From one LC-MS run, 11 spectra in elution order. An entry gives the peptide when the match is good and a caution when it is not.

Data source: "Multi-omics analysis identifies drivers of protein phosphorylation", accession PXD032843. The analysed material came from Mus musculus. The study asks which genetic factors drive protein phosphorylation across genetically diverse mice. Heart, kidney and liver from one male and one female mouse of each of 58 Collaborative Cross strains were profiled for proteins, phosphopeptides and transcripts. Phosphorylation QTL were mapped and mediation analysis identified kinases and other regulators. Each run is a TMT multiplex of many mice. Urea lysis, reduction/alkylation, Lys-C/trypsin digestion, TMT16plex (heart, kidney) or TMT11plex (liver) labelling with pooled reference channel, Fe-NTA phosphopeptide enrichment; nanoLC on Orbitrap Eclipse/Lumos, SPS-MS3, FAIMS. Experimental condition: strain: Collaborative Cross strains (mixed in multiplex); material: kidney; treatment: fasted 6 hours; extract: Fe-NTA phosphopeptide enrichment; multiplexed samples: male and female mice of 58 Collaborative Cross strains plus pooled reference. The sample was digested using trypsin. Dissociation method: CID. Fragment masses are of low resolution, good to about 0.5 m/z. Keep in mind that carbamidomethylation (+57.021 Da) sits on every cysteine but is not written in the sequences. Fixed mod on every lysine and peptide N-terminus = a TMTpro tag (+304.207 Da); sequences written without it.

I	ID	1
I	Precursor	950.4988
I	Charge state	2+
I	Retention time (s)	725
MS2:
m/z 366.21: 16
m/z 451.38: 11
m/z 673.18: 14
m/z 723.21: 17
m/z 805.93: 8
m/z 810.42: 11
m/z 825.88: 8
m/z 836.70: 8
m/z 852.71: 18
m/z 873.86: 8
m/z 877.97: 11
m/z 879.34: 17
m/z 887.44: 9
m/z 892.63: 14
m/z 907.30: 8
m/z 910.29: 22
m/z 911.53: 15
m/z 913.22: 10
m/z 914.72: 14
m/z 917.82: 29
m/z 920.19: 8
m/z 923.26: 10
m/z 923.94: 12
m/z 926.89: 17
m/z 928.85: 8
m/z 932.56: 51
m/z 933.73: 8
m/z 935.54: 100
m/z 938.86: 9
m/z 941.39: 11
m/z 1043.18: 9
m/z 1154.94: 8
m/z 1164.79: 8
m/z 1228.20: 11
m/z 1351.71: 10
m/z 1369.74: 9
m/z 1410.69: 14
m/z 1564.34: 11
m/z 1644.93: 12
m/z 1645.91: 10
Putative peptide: GEKS[Phospho]DEDK
Estimated confidence: 55%
Could also be: none close
Explained peaks: 451.38 -> y1; 810.42 -> y4; 879.34 -> y5-H3PO4; 1351.71 -> b7-H3PO4; 941.39 -> precursor-H2O^2+

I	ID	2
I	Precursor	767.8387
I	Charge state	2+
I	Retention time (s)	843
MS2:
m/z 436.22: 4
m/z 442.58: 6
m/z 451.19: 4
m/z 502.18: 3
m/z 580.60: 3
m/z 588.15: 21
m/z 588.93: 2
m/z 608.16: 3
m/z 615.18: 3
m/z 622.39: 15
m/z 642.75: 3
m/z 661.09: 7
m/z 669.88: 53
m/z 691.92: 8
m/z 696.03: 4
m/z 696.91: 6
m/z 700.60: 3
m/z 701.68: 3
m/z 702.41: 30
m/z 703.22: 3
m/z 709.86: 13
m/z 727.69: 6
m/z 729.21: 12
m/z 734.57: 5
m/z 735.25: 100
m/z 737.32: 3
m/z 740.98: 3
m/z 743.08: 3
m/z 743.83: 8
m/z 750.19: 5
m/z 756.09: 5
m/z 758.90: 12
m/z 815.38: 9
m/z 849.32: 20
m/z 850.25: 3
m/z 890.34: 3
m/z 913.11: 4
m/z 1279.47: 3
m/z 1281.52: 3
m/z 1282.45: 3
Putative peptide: MADTGS[Phospho]PGMQR
Estimated confidence: 85%
Could also be: none close
PTMs: phosphorylation on S6 | Explained intensity: 21% | Bond coverage: 3 of 10 | Species: Mus musculus
Explained peaks: 588.15 -> y5; 436.22 -> b1; 622.39 -> b3; 737.32 -> y6-H2O; 815.38 -> y8-H3PO4; 849.32 -> b6-H3PO4; 758.90 -> precursor-H2O^2+; 850.25 -> b6-H3PO4 iso1

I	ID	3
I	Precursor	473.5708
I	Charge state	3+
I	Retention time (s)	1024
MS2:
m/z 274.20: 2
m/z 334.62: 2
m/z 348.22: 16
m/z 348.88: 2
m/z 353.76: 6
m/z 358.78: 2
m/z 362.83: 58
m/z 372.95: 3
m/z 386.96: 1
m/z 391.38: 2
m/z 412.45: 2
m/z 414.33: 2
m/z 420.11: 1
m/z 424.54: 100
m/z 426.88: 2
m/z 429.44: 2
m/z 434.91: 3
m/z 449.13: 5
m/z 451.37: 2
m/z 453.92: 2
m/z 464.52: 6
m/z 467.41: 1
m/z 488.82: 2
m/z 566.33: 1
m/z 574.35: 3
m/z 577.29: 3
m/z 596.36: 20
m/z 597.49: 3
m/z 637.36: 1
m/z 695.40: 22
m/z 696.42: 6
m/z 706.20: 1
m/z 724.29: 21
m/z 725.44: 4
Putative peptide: GAYVPSS[Phospho]PTR
Estimated confidence: 70%
Could also be: GAYVPS[Phospho]SPTR (prob. 10%); GAYVPSSPT[Phospho]R (prob. 5%)
Same sequence; the site is what is uncertain.
Species: Mus musculus
Explained peaks for the leading candidate: 724.29 -> y6; 362.83 -> y6^2+; 412.45 -> y7^2+; 596.36 -> b3; 695.40 -> b4; 348.22 -> b4^2+; 353.76 -> y6-H2O^2+; 597.49 -> b3 iso1; 696.42 -> b4 iso1

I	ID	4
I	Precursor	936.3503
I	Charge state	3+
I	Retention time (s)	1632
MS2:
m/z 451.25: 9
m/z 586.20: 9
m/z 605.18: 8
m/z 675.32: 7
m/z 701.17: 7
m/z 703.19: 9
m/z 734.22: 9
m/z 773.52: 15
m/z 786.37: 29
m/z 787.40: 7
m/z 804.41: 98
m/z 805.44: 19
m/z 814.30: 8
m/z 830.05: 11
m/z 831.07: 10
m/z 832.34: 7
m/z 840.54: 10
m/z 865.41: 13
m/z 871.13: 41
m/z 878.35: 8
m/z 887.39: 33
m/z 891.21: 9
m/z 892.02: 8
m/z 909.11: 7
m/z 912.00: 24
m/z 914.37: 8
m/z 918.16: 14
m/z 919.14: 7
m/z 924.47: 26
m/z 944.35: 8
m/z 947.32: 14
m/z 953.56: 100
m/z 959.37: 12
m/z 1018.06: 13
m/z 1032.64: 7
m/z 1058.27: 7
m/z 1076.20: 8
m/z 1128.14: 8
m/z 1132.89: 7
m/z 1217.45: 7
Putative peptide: SS[Phospho]TLEPEDEDDEEDEDT[Phospho]MTR
Estimated confidence: 25%
Could also be: S[Phospho]STLEPEDEDDEEDEDT[Phospho]MTR (prob. 20%); SS[Phospho]TLEPEDEDDEEDEDTMT[Phospho]R (prob. 20%); S[Phospho]STLEPEDEDDEEDEDTMT[Phospho]R (prob. 15%)
Same sequence; the site is what is uncertain.
Explained peaks for the leading candidate: 703.19 -> y5; 832.34 -> y6; 947.32 -> y7; 840.54 -> y13^2+; 953.56 -> y15^2+; 1018.06 -> y16^2+; 773.52 -> b4; 605.18 -> y5-H3PO4; 734.22 -> y6-H3PO4; 814.30 -> y6-H2O; 1058.27 -> y8-H2O; 944.35 -> y15-H2O^2+; 675.32 -> b4-H3PO4; 804.41 -> b5-H3PO4; 1217.45 -> b18-H3PO4^2+; 805.44 -> b5-H3PO4 iso1

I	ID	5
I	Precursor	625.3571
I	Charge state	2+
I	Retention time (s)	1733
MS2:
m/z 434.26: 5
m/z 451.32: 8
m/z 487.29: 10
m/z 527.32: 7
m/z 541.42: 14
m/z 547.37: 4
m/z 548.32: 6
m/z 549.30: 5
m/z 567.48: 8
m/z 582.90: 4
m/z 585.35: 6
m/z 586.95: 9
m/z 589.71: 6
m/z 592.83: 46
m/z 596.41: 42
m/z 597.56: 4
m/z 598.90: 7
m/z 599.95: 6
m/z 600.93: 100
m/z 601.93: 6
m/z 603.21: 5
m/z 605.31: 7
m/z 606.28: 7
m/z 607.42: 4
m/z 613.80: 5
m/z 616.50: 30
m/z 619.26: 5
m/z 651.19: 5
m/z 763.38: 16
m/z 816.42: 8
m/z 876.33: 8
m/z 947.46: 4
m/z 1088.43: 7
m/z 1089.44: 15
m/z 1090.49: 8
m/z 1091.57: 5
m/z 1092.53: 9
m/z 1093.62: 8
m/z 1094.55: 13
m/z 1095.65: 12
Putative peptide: ELSEIAQR
Estimated confidence: 90%
Could also be: none close
PTMs: only the fixed ones | Explained intensity: 19% | Bond coverage: 5 of 7 | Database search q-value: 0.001 | Species: Mus musculus
Explained peaks: 487.29 -> y4; 816.42 -> y7; 434.26 -> b1; 547.37 -> b2; 763.38 -> b4; 876.33 -> b5; 947.46 -> b6; 606.28 -> a3; 616.50 -> precursor-H2O^2+

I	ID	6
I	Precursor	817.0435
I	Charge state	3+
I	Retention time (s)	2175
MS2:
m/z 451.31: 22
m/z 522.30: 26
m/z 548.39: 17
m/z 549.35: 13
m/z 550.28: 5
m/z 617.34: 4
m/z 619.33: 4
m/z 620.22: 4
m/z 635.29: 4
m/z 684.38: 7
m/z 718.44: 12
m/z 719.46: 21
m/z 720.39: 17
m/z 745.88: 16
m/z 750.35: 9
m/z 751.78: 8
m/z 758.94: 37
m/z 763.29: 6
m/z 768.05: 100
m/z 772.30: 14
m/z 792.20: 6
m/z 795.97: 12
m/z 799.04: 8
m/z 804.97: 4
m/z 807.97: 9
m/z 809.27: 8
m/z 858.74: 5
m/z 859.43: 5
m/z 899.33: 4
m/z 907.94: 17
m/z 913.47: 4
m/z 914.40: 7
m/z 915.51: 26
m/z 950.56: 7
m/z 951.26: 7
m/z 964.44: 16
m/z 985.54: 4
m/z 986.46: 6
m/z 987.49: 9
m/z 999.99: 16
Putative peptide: SYGS[Phospho]QPNS[Phospho]PTSEDLAK
Estimated confidence: 35%
Could also be: SYGSQPNS[Phospho]PTS[Phospho]EDLAK (prob. 30%); SYGSQPNS[Phospho]PT[Phospho]SEDLAK (prob. 10%); SYGS[Phospho]QPNSPTS[Phospho]EDLAK (prob. 5%)
Same sequence; the site is what is uncertain.
Explained peaks for the leading candidate: 451.31 -> y1; 522.30 -> y2; 635.29 -> y3; 750.35 -> y4; 772.30 -> y11^2+; 907.94 -> b13^2+; 964.44 -> b14^2+; 999.99 -> b15^2+; 809.27 -> b5-H3PO4; 986.46 -> b6-H2O; 858.74 -> b13-H3PO4^2+; 915.51 -> b14-H3PO4^2+

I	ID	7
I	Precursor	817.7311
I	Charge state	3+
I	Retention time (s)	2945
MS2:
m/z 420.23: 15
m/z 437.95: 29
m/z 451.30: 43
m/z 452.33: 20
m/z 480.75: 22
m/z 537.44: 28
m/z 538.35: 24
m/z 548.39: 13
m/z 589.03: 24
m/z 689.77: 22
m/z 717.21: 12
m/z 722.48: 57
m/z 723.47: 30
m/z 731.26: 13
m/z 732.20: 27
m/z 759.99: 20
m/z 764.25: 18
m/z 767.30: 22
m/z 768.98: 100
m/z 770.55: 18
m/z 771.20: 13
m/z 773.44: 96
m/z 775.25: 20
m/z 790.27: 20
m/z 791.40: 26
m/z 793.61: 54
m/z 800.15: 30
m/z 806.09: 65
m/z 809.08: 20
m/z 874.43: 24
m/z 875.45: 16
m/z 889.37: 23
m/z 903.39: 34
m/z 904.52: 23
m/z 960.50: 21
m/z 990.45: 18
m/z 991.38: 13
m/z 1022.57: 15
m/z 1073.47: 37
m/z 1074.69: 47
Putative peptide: DPDSALGISDGETS[Phospho]PSSK
Estimated confidence: 95%
Could also be: none close
PTMs: phosphorylation on S14 | Explained intensity: 35% | Bond coverage: 10 of 17 | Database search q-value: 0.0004 | Species: Mus musculus
Explained peaks: 451.30 -> y1; 538.35 -> y2; 722.48 -> y4; 889.37 -> y5; 990.45 -> y6; 689.77 -> y10^2+; 420.23 -> b1; 790.27 -> b5; 903.39 -> b6; 960.50 -> b7; 1073.47 -> b8; 731.26 -> b12^2+; 791.40 -> y5-H3PO4; 723.47 -> y4 iso1; 904.52 -> b6 iso1; 991.38 -> y6 iso1

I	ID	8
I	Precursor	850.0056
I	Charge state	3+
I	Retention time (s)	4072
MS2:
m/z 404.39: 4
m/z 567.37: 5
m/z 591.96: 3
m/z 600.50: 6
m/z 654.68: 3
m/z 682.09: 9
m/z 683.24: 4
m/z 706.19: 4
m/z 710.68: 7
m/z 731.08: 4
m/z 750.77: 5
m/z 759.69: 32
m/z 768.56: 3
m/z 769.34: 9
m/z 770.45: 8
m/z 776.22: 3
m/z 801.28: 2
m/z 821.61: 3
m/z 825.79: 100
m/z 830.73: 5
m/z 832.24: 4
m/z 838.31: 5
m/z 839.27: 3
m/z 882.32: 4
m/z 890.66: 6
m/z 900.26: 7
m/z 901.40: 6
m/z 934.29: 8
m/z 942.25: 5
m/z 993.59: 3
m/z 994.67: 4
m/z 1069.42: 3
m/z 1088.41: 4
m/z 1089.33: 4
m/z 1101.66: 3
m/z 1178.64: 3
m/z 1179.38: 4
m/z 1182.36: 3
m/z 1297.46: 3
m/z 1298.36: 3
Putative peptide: S[Phospho]M[Oxidation]GYDDLDYGMMSDYGTAR
Estimated confidence: 80%
Could also be: SM[Oxidation]GY[Phospho]DDLDYGMMSDYGTAR (prob. 20%)
Same sequence; the site is what is uncertain.
Explained peaks for the leading candidate: 404.39 -> y4; 567.37 -> y5; 769.34 -> y7; 900.26 -> y8; 1088.41 -> y10; 1069.42 -> b6; 1182.36 -> b7; 1297.46 -> b8; 759.69 -> b10^2+; 882.32 -> y8-H2O; 682.09 -> b9-H3PO4^2+ or y6; 1298.36 -> b8 iso1

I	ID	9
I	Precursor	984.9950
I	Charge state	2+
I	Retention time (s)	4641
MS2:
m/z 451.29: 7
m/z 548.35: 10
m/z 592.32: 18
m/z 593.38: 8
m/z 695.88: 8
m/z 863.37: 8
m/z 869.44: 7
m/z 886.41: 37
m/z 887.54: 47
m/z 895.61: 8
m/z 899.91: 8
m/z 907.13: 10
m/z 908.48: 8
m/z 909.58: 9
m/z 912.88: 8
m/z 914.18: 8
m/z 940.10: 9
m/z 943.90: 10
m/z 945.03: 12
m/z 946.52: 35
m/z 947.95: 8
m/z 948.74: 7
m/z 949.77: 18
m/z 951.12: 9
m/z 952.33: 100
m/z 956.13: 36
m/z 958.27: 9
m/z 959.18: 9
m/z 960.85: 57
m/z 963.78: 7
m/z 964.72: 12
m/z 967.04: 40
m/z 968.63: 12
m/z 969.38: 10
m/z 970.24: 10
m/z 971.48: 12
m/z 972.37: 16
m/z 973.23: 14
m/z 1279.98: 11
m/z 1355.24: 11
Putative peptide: unknown

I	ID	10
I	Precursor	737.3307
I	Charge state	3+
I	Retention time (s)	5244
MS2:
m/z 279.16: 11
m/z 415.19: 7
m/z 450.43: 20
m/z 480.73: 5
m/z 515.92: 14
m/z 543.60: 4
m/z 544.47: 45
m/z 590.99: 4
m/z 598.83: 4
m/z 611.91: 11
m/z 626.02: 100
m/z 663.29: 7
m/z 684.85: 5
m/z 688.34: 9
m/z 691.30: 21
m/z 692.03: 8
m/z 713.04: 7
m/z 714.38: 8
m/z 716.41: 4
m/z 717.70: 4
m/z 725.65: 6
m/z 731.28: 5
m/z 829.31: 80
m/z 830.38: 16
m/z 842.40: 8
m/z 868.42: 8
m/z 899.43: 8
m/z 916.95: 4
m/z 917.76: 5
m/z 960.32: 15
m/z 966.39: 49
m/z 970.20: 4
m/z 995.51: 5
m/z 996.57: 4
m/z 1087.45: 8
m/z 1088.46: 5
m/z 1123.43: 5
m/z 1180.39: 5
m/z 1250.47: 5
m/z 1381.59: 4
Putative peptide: YFVQGMGYMPSAS[Phospho]MTR
Estimated confidence: 45%
Could also be: YFVQGMGYMPS[Phospho]ASMTR (prob. 25%); YFVQGMGYMPSASMT[Phospho]R (prob. 15%)
Same sequence; the site is what is uncertain.
Species: Mus musculus
Explained peaks for the leading candidate: 829.31 -> y7; 415.19 -> y7^2+; 960.32 -> y8; 480.73 -> y8^2+; 1123.43 -> y9; 1180.39 -> y10; 684.85 -> y12^2+; 714.38 -> b3; 842.40 -> b4; 899.43 -> b5; 450.43 -> b5^2+; 515.92 -> b6^2+; 1087.45 -> b7; 544.47 -> b7^2+; 1250.47 -> b8; 626.02 -> b8^2+; 1381.59 -> b9; 691.30 -> b9^2+; 830.38 -> y7 iso1; 1088.46 -> b7 iso1

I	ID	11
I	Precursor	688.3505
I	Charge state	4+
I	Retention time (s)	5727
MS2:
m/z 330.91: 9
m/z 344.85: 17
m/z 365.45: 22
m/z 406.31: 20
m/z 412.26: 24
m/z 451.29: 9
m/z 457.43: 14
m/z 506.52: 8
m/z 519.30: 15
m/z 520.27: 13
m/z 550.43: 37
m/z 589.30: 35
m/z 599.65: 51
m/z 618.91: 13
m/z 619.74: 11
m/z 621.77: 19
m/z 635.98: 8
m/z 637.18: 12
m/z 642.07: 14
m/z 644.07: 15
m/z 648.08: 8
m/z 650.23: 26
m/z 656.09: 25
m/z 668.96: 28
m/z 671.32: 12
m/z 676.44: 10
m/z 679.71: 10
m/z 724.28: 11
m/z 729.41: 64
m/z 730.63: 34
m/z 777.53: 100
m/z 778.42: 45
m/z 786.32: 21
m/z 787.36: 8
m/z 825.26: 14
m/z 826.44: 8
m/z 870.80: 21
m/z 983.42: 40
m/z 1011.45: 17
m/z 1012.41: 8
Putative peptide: SQS[Phospho]VPGAWPGASPLSSQPLLGSSR
Estimated confidence: 65%
Could also be: S[Phospho]QSVPGAWPGASPLSSQPLLGSSR (prob. 25%)
Same sequence; the site is what is uncertain.
Species: Mus musculus
Explained peaks for the leading candidate: 406.31 -> y4; 519.30 -> y5; 729.41 -> y7; 621.77 -> y12^2+; 777.53 -> y16^2+; 786.32 -> b4; 589.30 -> b3-H3PO4; 983.42 -> y20^2+ or a7; 1011.45 -> b7 or b17^2+; 787.36 -> b4 iso1